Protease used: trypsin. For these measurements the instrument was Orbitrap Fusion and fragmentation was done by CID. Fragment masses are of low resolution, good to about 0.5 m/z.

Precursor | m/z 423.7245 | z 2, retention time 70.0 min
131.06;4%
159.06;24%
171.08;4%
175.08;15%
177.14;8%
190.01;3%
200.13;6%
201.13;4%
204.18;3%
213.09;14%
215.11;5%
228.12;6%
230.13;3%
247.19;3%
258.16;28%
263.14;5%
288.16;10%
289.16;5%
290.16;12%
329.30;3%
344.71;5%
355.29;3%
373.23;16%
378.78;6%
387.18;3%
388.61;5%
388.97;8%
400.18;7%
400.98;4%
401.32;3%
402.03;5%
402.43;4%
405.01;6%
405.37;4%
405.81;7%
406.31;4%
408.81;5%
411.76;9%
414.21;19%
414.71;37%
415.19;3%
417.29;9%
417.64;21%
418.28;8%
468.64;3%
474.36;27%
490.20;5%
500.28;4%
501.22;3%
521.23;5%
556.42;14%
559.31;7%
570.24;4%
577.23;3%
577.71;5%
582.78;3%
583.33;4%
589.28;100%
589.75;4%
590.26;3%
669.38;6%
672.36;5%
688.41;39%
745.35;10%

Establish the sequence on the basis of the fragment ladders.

The precursor's neutral mass is 845.434 Da, given m/z 423.7245 and charge 2+.

Stepping through the y ions from the C-terminus, beginning from water plus a proton (19.018):
y1 175.08: +156.06 = R
y2 288.16: +113.08 = L/I
y3 474.36: +186.20 = W
y4 589.28: +114.92 = D
y5 688.41: +99.13 = V
y6 745.35: +56.94 = G
Interval from the last y ion to the full peptide (MH+): 101.09 = T

The b ladder begins at 1.007 (a proton) and is read from the N-terminus:
b 258.16: +257.15 = perhaps A + W, or C(+57.02) + P, or E + K/Q, or R + T (order unknown)
b 559.31: +301.15 = perhaps D + W (order unknown)
b 672.36: +113.05 = L/I
How far from the last b ion to MH+ minus water? 156.07 = R

Peptide: TGVDWLR | calculated mass: 845.440 Da. The mass differences alone cannot distinguish L from I.

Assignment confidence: 99%
Matched peaks: 131.06 (a2), 175.08 (y1), 230.13 (a3), 258.16 (b3), 288.16 (y2), 373.23 (b4 or y6^2), 414.71 (p-18^2), 474.36 (y3), 559.31 (b5), 589.28 (y4), 672.36 (b6), 688.41 (y5), 745.35 (y6)